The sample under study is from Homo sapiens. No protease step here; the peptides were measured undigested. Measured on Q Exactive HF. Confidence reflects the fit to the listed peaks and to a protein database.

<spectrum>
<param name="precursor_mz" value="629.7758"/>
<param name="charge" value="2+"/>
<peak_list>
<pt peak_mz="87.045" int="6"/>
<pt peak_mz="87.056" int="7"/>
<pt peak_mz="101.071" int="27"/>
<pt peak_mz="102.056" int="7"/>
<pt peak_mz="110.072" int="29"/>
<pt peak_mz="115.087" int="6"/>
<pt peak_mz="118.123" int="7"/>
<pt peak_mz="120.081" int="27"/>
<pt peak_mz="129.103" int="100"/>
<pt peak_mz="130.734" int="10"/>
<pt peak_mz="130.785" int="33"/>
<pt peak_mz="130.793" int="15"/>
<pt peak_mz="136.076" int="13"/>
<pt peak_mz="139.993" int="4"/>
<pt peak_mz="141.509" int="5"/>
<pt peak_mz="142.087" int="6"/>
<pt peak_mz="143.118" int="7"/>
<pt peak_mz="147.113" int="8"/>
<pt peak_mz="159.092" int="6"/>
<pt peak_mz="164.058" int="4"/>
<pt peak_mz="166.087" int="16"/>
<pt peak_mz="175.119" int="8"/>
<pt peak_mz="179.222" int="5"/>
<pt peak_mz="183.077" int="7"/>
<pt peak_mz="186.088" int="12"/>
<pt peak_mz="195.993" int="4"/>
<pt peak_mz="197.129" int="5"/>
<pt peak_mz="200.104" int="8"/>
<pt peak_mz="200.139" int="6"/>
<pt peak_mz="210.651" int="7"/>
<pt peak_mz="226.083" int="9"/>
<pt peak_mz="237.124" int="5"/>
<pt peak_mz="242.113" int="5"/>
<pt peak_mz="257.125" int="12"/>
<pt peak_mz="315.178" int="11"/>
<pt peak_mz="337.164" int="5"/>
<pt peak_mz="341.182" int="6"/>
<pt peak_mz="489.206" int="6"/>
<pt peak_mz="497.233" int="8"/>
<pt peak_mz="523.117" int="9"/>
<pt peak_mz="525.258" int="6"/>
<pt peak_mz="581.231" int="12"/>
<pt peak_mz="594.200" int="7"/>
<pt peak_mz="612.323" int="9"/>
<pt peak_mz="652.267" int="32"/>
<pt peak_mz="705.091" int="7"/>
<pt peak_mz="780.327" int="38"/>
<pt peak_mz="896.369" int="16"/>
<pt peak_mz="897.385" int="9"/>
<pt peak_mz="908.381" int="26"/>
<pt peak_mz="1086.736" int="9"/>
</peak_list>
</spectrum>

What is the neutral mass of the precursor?
The neutral mass is 1257.537 Da, from (m/z − 1.00728) × 2.

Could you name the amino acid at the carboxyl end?
The residue is phenylalanine (F).

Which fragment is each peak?
166.087 = y1, 237.124 = y2, 200.104 = b2, 337.164 = b3, 581.231 = b5, 652.267 = b6, 780.327 = b7, 908.381 = b8, 183.077 = b2-NH3, 87.056 = immonium N, 101.071 = immonium Q, 102.056 = immonium E, 110.072 = immonium H, 120.081 = immonium F

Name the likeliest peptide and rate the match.
AQHDEAQQNAF, 0.99

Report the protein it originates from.
Immunoglobulin G-binding protein A (spa, P38507, Staphylococcus aureus), residues 37 to 47.

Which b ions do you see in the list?
b2, b3, b5, b6, b7 and b8.